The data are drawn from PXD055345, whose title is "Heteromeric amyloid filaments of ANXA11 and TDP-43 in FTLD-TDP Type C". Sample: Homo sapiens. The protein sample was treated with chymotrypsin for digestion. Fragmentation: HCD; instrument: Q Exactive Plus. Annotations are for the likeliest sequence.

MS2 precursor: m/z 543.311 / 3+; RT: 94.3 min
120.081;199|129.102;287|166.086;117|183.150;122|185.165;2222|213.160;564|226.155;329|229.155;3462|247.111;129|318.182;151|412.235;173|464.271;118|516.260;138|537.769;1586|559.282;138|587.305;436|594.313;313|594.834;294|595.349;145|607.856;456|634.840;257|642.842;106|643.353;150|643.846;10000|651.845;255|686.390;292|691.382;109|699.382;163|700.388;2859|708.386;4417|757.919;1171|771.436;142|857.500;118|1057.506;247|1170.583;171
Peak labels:
229.155  y2
708.386  y12++
757.919  y13++
213.160  b2
771.436  b7
464.271  b8++
643.846  b11++
700.388  b12++
699.382  y12-H2O++
634.840  b11-H2O++
691.382  b12-H2O++
185.165  a2
516.260  int DRFP
120.081  imm. F
Peptide call: LVSSLRDRFPDLPL
Conf.: probable, 90%
Calculated monoisotopic mass: 1626.9093 Da
Intensity explained: 81%
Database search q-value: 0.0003
Organism: Homo sapiens
Observed mass: 1626.911 Da
Residues whose order the peaks leave open: S3-D7, F9-D11, P13-L14